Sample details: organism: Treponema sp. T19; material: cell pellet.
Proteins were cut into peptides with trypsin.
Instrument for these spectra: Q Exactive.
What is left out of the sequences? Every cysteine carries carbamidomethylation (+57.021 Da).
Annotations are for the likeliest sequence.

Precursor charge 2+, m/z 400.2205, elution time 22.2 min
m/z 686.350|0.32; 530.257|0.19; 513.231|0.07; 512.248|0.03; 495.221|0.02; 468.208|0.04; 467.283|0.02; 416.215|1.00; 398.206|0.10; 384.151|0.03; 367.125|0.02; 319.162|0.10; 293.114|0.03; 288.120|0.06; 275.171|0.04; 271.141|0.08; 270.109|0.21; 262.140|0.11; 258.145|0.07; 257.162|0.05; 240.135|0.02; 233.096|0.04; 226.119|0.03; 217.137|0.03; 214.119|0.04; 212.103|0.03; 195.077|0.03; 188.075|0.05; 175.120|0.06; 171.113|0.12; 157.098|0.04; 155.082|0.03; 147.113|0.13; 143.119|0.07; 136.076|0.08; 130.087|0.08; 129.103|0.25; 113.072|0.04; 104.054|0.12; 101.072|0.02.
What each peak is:
  129.103 y1-H2O+
  130.087 y1-NH3+
  143.119 a2+
  147.113 y1+
  155.082 int PG
  157.098 int GV
  171.113 b2+
  212.103 int NP
  214.119 int VN
  262.140 y2+
  270.109 int PGD
  271.141 int GVN
  319.162 y3+
  384.151 int NPGD
  398.206 y4-H2O+
  416.215 y4+
  512.248 y5-H2O+
  513.231 y5-NH3+
  530.257 y5+
  686.350 y7+
Assignment: LGVNPGDK
Estimated confidence: high, 99%
PTMs: none; Matched intensity: 78%; Backbone bonds with an ion: 7 of 7; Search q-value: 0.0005; From protein: AMP-dependent synthetase/ligase domain-containing protein (HMPREF9195_00215, A0AA87TH25); Position in protein: 56-63; Observed mass: 798.426 Da; Order not shown by the fragments: none